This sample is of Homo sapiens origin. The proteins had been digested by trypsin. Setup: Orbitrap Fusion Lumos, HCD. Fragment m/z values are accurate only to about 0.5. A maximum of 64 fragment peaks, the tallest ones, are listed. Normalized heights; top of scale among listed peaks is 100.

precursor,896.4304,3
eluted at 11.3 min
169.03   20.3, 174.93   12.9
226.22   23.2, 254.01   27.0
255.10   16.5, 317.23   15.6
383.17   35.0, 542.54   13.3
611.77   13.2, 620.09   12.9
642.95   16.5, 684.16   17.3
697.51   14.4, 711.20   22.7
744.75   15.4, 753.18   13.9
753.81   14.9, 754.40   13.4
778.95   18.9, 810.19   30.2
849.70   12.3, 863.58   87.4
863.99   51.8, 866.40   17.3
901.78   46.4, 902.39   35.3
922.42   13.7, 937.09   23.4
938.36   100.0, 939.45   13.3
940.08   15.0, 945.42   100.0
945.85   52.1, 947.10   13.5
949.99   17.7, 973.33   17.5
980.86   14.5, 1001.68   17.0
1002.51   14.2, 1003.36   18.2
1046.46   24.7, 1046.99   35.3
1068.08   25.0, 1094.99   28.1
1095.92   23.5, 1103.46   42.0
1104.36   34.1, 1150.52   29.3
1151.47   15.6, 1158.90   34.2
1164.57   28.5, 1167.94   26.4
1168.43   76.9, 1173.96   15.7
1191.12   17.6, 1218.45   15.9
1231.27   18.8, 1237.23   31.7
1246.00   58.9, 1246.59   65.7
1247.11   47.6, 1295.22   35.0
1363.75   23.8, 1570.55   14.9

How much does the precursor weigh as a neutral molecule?
In daltons, 2686.269, from (m/z − 1.00728) × 3.

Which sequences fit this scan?
VPGVENSDSPAQREAPDGQGPGPQAAR
Estimated probability: 99%
Close rivals: -

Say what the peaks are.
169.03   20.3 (a2), 174.93   12.9 (y1)
226.22   23.2 (?), 254.01   27.0 (b3)
255.10   16.5 (?), 317.23   15.6 (y3)
383.17   35.0 (?), 542.54   13.3 (?)
611.77   13.2 (y13(2+)), 620.09   12.9 (?)
642.95   16.5 (?), 684.16   17.3 (?)
697.51   14.4 (?), 711.20   22.7 (?)
744.75   15.4 (y15-H2O(2+)), 753.18   13.9 (y8)
753.81   14.9 (y15(2+)), 754.40   13.4 (?)
778.95   18.9 (y23(3+)), 810.19   30.2 (?)
849.70   12.3 (?), 863.58   87.4 (y26(3+))
863.99   51.8 (?), 866.40   17.3 (b17-H2O(2+))
901.78   46.4 (y18(2+)), 902.39   35.3 (?)
922.42   13.7 (?), 937.09   23.4 (?)
938.36   100.0 (y10), 939.45   13.3 (y10 iso1)
940.08   15.0 (?), 945.42   100.0 (y19(2+))
945.85   52.1 (?), 947.10   13.5 (?)
949.99   17.7 (?), 973.33   17.5 (?)
980.86   14.5 (?), 1001.68   17.0 (?)
1002.51   14.2 (?), 1003.36   18.2 (y20(2+))
1046.46   24.7 (?), 1046.99   35.3 (y21(2+))
1068.08   25.0 (?), 1094.99   28.1 (?)
1095.92   23.5 (?), 1103.46   42.0 (y22(2+))
1104.36   34.1 (?), 1150.52   29.3 (y12)
1151.47   15.6 (y12 iso1), 1158.90   34.2 (?)
1164.57   28.5 (b12-NH3), 1167.94   26.4 (?)
1168.43   76.9 (y23(2+)), 1173.96   15.7 (?)
1191.12   17.6 (?), 1218.45   15.9 (?)
1231.27   18.8 (?), 1237.23   31.7 (?)
1246.00   58.9 (y25(2+)), 1246.59   65.7 (?)
1247.11   47.6 (?), 1295.22   35.0 (?)
1363.75   23.8 (?), 1570.55   14.9 (?)

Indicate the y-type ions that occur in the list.
y1, y3, y8, y10, y12, y13, y15, y18, y19, y20, y21, y22, y23, y25 and y26.